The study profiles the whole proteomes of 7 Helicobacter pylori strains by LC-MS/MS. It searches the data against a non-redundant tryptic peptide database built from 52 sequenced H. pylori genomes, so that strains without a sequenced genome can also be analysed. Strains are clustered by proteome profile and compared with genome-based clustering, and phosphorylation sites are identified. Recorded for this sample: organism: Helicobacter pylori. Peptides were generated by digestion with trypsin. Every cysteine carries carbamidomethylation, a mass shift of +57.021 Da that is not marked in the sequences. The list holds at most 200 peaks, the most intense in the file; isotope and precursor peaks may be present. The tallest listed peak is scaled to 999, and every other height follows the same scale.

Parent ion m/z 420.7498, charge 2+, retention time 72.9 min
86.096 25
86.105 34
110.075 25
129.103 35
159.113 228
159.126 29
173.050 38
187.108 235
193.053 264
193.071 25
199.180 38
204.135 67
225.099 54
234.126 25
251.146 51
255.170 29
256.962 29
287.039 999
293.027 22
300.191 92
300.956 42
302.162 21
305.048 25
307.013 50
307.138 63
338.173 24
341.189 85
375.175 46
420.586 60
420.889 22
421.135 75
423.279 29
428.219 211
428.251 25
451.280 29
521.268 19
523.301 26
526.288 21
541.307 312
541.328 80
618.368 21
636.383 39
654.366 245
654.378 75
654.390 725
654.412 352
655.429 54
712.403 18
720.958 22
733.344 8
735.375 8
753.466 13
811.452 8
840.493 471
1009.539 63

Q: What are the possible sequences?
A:
1. SVIISHGK (prob. 99%)

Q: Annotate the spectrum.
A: imm L/I at 86.096; y_1-H2O at 129.103; a_2 at 159.113; b_2 at 187.108; y_2 at 204.135; b_3 at 300.191; y_3 at 341.189; y_4 at 428.219; y_5-H2O at 523.301; y_5 at 541.307; y_6-H2O at 636.383; y_6 at 654.390; y_7 at 753.466; prec at 840.493

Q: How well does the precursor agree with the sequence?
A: We calculate m/z 420.7505, so the error is -1.7 ppm.

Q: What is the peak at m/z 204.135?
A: It is y_2 at m/z 204.135: the last 2 residues (GK), charge 1+.

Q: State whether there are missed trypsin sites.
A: No.